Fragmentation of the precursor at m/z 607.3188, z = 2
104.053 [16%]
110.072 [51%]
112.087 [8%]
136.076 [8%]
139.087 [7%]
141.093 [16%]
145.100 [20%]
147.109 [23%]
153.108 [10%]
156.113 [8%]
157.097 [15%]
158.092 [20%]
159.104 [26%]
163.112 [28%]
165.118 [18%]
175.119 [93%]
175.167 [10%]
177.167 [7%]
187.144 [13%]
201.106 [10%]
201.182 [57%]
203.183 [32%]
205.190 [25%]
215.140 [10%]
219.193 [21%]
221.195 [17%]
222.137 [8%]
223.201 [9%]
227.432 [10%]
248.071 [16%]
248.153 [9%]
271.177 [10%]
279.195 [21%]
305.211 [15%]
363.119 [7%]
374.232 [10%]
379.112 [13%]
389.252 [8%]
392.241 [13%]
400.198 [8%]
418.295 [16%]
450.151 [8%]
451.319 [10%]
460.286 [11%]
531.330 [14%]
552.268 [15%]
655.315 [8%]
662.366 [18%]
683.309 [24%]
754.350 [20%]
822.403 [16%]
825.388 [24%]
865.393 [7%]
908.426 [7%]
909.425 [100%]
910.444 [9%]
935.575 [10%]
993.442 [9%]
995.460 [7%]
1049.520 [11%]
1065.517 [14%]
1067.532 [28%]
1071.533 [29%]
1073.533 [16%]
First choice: [+304.2054]-SC[+57.0215]MAATLR
How sure: 0.99
Mods: an iTRAQ 8-plex tag on the N-terminus and carbamidomethylation on C2; Chemical formula: C42[13C]7H88N15[15N]O15S2; Theoretical neutral mass: 1212.6262 Da; Mass error: -2.6 ppm; Intensity explained: 30%; Cleavages seen: 6 of 7; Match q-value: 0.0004; Source protein: Nuclear RNA export factor 1 (NXF1, A0A452E2P3); Location: 270-277; Organism: Capra hircus; Neutral mass: 1212.623 Da; Order not fixed by the main ion series: T6-L7
Peak annotations:
- 175.119: y1
- 389.252: y3
- 460.286: y4
- 531.330: y5
- 662.366: y6
- 822.403: y7
- 392.241: b1
- 552.268: b2
- 683.309: b3
- 754.350: b4
- 825.388: b5
- 158.092: y1-NH3
- 271.177: y2-NH3
- 222.137: y4-NH3²⁺
- 908.426: b6-H2O
- 655.315: a3
- 104.053: immonium M
- 112.087: immonium R-NH3
- 305.211: whole tag

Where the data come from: Species of origin: Capra hircus. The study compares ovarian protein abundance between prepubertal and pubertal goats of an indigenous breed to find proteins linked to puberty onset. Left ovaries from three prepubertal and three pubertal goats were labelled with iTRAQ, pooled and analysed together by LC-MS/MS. Conditions of this sample: strain: Anhui white goat; material: ovary; itraq mix: prepubertal and pubertal ovaries. Proteolysis was carried out with trypsin. Run on Q Exactive HF.